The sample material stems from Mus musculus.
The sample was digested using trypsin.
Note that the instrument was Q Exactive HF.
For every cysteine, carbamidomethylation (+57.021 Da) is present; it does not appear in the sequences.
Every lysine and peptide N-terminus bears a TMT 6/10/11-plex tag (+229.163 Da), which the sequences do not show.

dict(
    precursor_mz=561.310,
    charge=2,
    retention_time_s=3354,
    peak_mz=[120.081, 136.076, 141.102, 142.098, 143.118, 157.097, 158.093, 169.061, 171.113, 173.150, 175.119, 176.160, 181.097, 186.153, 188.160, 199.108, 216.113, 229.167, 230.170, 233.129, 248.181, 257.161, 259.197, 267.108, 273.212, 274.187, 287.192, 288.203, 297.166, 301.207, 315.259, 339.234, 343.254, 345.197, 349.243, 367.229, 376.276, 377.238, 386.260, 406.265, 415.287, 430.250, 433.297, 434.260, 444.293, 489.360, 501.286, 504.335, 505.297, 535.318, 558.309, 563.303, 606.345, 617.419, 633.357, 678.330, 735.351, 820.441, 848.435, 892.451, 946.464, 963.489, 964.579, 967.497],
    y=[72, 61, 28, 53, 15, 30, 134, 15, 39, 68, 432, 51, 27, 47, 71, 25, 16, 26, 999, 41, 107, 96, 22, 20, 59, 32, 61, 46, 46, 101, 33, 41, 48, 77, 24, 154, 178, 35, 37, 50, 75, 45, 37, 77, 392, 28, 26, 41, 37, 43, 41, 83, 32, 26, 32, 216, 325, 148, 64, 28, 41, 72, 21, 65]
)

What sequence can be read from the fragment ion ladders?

Neutral precursor mass: 1120.605 Da, from m/z 561.310 at charge 2+.

Reading the y ions from the C-terminus, with water plus a proton (19.018) as the start:
y1 175.119: +156.101 = R
y2 274.187: +99.068 = V
y4 444.293: +170.106 = a gap that may be A + V, or G + L/I (this step gives no order)
The gap from the last y ion to the whole peptide (MH+) is 677.32, which corresponds to a gap that this step does not resolve

Here is the b series, read from the N-terminus and starting from a proton (1.007):
b1 287.192: +286.185 = G with the terminal +229.16
b2 434.260: +147.068 = F
b3 563.303: +129.043 = E
b4 678.330: +115.027 = D
b5 735.351: +57.021 = G
b6 848.435: +113.084 = L/I
The gap from the last b ion to the whole peptide (MH+, less water) is 255.17, which corresponds to a gap that may be R + V (this step gives no order)

Peptide match GFEDGIVR; calc. mass 1120.608 Da. The mass differences alone cannot distinguish L from I.

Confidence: 99%
Peak assignments:
ion	m/z
F immonium	120.081
y1-NH3	158.093
y1	175.119
intact tag	230.170
y2-NH3	257.161
a1	259.197
y2	274.187
b1	287.192
a2	406.265
b2	434.260
y4	444.293
b3	563.303
b4	678.330
b5	735.351
a6	820.441
b6	848.435